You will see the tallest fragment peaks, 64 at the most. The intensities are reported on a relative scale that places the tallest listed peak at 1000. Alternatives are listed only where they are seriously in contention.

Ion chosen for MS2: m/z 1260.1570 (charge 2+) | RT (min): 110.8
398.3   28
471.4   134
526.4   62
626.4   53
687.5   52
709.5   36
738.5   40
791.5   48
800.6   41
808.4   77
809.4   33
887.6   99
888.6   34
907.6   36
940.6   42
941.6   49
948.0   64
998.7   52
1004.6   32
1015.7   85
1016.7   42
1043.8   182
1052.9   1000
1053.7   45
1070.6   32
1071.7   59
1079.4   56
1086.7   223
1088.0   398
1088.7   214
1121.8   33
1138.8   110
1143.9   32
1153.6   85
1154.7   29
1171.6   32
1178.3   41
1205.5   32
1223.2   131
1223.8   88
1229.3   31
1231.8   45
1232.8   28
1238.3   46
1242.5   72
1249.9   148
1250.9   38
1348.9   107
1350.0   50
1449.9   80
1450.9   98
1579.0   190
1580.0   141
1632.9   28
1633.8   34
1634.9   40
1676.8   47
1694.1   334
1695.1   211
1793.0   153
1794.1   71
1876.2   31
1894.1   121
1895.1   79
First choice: (cam)-WTAPLTVDETVYAQSLTDKPVK
Reliability: 80%
Not ruled out: none
Neutral mass: 2518.299 Da
Interpreted peaks: 398.3: b3-H2O | 471.4: y4 | 626.4: b5 | 687.5: y6 | 709.5: b6-H2O | 800.6: y7 | 808.4: b7-H2O | 809.4: b7-H2O 13C | 887.6: y8 | 888.6: y8 13C | 941.6: b8 | 998.7: y9-NH3 | 1015.7: y9 | 1016.7: y9 13C | 1043.8: y19-H2O 2+ | 1052.9: y19 2+ | 1070.6: b9 | 1086.7: y10 | 1088.0: y20 2+ | 1138.8: y21 2+ | 1153.6: b10-H2O | 1154.7: b10-H2O 13C | 1171.6: b10 | 1231.8: y11-H2O | 1249.9: y11 | 1250.9: y11 13C | 1348.9: y12 | 1350.0: y12 13C | 1449.9: y13 | 1579.0: y14 | 1580.0: y14 13C | 1632.9: b14 | 1633.8: b14 13C | 1694.1: y15 | 1695.1: y15 13C | 1793.0: y16 | 1794.1: y16 13C | 1894.1: y17 | 1895.1: y17 13C

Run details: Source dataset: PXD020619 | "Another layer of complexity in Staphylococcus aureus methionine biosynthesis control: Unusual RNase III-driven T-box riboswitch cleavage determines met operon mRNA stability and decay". Sample from Staphylococcus aureus subsp. aureus str. Newman. Glass-bead lysis, TCEP reduction, iodoacetamide alkylation, tryptic in-solution digest, C18 ZipTip desalting; nanoLC (20 cm C18, 180 min acetonitrile gradient) on Orbitrap Elite/Velos Pro, full scan at 60,000 resolution, top-20 CID MS/MS in ion trap. The peptides result from digestion with trypsin. The method of fragmentation was CID. MS2 resolution: low (0.5 m/z tolerance).